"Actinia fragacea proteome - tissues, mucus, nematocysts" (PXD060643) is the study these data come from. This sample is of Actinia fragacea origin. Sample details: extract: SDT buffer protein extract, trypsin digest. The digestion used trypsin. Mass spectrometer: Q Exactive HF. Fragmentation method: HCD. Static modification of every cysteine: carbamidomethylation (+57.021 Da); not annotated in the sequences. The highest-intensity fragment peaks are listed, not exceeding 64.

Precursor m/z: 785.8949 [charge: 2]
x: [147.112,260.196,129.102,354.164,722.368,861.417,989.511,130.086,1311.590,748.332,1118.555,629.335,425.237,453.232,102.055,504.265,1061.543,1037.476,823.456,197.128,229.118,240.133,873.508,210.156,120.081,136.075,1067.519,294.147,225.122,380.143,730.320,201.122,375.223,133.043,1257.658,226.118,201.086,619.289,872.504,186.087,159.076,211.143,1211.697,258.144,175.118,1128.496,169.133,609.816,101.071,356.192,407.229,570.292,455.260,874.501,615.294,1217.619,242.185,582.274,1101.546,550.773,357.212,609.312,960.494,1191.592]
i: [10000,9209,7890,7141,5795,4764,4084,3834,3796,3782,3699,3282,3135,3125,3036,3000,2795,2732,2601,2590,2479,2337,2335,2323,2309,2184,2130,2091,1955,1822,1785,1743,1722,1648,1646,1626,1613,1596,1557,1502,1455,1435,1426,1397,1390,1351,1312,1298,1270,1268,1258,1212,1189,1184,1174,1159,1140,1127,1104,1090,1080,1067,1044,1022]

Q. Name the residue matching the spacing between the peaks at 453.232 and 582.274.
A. Taking the difference yields 129.042, in agreement with glutamate (E), residue mass 129.043.

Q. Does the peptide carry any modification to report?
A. Yes. Modification entry: cyclisation to pyroglutamate on the N-terminus.

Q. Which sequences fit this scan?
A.
* (pyro)-QLEVEKIEDEDLK, probability 99%

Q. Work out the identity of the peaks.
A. {"147.11": "y1", "260.20": "y2", "129.10": "y1-H2O", "354.16": "b3", "861.42": "y7", "989.51": "y8", "130.09": "y1-NH3", "1311.59": "b11", "748.33": "y6", "1118.56": "y9", "425.24": "a4", "453.23": "b4", "102.06": "immonium E", "504.27": "y4", "823.46": "b7", "197.13": "a2", "229.12": "internal EV", "240.13": "internal EK-H2O", "1067.52": "b9", "225.12": "b2", "730.32": "y6-H2O", "201.12": "internal EV-CO", "375.22": "y3", "619.29": "y5", "258.14": "internal EK", "609.82": "y10++ isotope", "101.07": "immonium Q", "1217.62": "y10", "242.19": "y2-H2O", "582.27": "b5", "550.77": "y9-H2O++", "357.21": "y3-H2O", "609.31": "y10++"}